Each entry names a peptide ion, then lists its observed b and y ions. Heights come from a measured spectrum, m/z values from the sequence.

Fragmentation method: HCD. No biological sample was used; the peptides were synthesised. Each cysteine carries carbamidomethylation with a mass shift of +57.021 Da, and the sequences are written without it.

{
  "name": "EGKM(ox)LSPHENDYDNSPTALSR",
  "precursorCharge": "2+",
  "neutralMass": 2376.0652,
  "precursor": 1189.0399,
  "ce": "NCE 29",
  "masses": [175.119,262.151,315.166,375.235,446.272,462.202,575.286,644.373,662.318,731.405,809.858,845.448,858.385,896.429,901.901,958.443,960.474,1025.472,1031.960,1096.008,1123.538,1124.519,1238.565,1254.542,1352.608,1481.650,1532.632,1618.709,1715.762,1802.794,1915.878],
  "heights": [11,17,7,13,5,8,12,18,28,12,10,76,20,7,6,7,16,13,23,5,42,29,11,15,29,24,20,8,100,20,9],
  "label": ["y1","y2","b3","y3","y4","b4","b5","y6","b6","y7","y14²⁺","y8","y15²⁺","b8","y16²⁺","y17²⁺","y9","b9","y18²⁺","y19²⁺","y10","y20²⁺","y11","b11","y12","y13","b13","y14","y15","y16","y17"]
}

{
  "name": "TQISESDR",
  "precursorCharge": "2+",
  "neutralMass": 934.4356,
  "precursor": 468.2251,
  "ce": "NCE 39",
  "masses": [175.119,230.114,377.178,593.253,706.337],
  "heights": [95,77,36,87,100],
  "label": ["y1","b2","y3","y5","y6"]
}

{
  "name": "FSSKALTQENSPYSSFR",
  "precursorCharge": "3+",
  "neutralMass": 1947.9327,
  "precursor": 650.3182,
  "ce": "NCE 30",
  "masses": [175.119,235.108,368.205,378.687,409.219,422.203,496.251,521.272,553.777,597.293,634.356,659.315,735.404,756.367,843.400,863.462,957.442,992.505,1086.485,1193.580],
  "heights": [12,15,4,41,12,6,32,15,6,9,18,24,10,100,22,10,19,6,7,6],
  "label": ["y1","b2","b7²⁺","y6²⁺","y3","y7²⁺","y4","b5","b10²⁺","b11²⁺","b6","y5","b7","y6","y7","b8","y8","b9","y9","b11"]
}

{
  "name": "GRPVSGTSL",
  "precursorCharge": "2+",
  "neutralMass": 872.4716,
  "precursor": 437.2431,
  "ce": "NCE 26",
  "masses": [132.102,214.130,219.134,320.182,328.180,371.696,410.251,464.235,497.283,554.305,655.352,660.356,742.384],
  "heights": [88,13,91,4,7,16,19,4,17,24,100,12,92],
  "label": ["y1","b2","y2","y3","b7²⁺","b8²⁺","b4","y5","b5","b6","b7","y7","b8"]
}

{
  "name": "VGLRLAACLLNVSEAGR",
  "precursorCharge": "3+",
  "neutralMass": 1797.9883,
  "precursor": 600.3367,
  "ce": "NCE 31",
  "masses": [175.119,232.140,303.178,341.224,421.239,426.282,432.220,477.781,519.252,534.323,591.345,610.404,618.321,640.879,681.441,732.363,841.471,845.448,850.467,954.555,958.532,1067.639,1181.682],
  "heights": [5,5,13,6,30,1,15,19,94,7,11,6,37,17,21,100,52,27,3,65,5,16,7],
  "label": ["y1","y2","y3","b7²⁺","b8²⁺","b4","y4","b9²⁺","y5","b10²⁺","b11²⁺","b6","y6","b12²⁺","b7","y7","b8","y8","y16²⁺","b9","y9","b10","b11"]
}

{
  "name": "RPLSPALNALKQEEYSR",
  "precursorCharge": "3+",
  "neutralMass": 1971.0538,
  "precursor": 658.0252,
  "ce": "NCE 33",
  "masses": [175.119,262.151,276.169,311.687,367.245,368.229,406.183,425.251,454.277,460.769,470.230,526.772,554.257,562.291,619.312,622.367,645.388,675.854,683.299,709.909,735.451,759.899,774.431,803.415,811.358,849.494,899.478,908.484,920.531,939.453,1033.615,1052.537,1123.574,1161.710,1237.617,1350.701,1518.791],
  "heights": [11,4,3,4,3,8,1,20,12,23,21,6,22,4,6,60,7,1,39,4,39,4,1,2,100,29,1,4,45,74,35,22,9,5,8,1,1],
  "label": ["y1","y2","b5²⁺","b6²⁺","b3","b7²⁺","y6²⁺","b8²⁺","b4","b9²⁺","y7²⁺","y8²⁺","y4","y9²⁺","y10²⁺","b6","b12²⁺","y11²⁺","y5","b13²⁺","b7","y13²⁺","b14²⁺","y14²⁺","y6","b8","b16²⁺","y16²⁺","b9","y7","b10","y8","y9","b11","y10","y11","y13"]
}

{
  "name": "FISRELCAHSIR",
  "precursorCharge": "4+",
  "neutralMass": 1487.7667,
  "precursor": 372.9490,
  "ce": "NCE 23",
  "masses": [175.119,256.651,261.160,288.203,372.185,372.187,373.713,375.235,381.201,410.212,428.727,447.907,493.248,512.294,583.331,614.814],
  "heights": [1,2,2,1,1,1,14,4,1,100,1,66,1,2,1,1],
  "label": ["y1","y4²⁺","b2","y2","y6²⁺","b9³⁺","b6²⁺","y3","y9³⁺","y10³⁺","y7²⁺","y11³⁺","y8²⁺","y4","y5","y10²⁺"]
}

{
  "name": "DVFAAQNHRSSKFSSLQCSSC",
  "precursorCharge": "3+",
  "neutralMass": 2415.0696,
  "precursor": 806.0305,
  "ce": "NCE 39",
  "masses": [179.048,215.103,266.081,353.113,362.171,433.208,504.245,513.143,607.289,671.337,1039.507],
  "heights": [100,37,36,4,25,11,4,3,3,3,4],
  "label": ["y1","b2","y2","y3","b3","b4","b5","y4","b11²⁺","b12²⁺","b9"]
}

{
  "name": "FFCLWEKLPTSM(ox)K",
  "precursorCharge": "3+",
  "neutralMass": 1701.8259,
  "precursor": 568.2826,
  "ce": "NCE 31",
  "masses": [147.113,290.144,294.148,295.144,381.180,410.733,455.175,482.228,568.294,579.281,624.836,692.365,704.852,705.350,754.338,778.386,820.460,883.381,949.502,1124.560,1135.582,1248.666],
  "heights": [23,16,7,24,5,3,26,9,76,89,20,16,100,83,4,54,14,10,14,4,14,3],
  "label": ["y1","y5²⁺","y2","b2","y3","y7²⁺","b3","y4","y9²⁺","y5","y10²⁺","y6","y11²⁺","b11²⁺","b5","y12²⁺","y7","b6","y8","b8","y9","y10"]
}

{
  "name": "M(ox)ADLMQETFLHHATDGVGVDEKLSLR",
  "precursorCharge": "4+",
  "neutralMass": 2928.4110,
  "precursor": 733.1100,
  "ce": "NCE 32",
  "masses": [175.119,219.080,288.203,308.711,334.107,373.232,375.235,430.745,447.191,488.319,508.790,532.950,558.325,578.636,586.835,616.414,644.349,730.391,745.457,798.921,860.484,867.450,959.552,997.526,1016.573,1048.050,1172.663,1388.738,1459.775],
  "heights": [65,100,8,10,82,10,36,17,25,49,22,10,6,8,6,29,9,9,39,24,61,20,10,11,61,11,28,14,11],
  "label": ["y1","b2","y2","y5²⁺","b3","y6²⁺","y3","y7²⁺","b4","y4","y9²⁺","y15³⁺","y10²⁺","y16³⁺","y11²⁺","y5","y12²⁺","y14²⁺","y6","y15²⁺","y7","y16²⁺","y8","y18²⁺","y9","y19²⁺","y11","y13","y14"]
}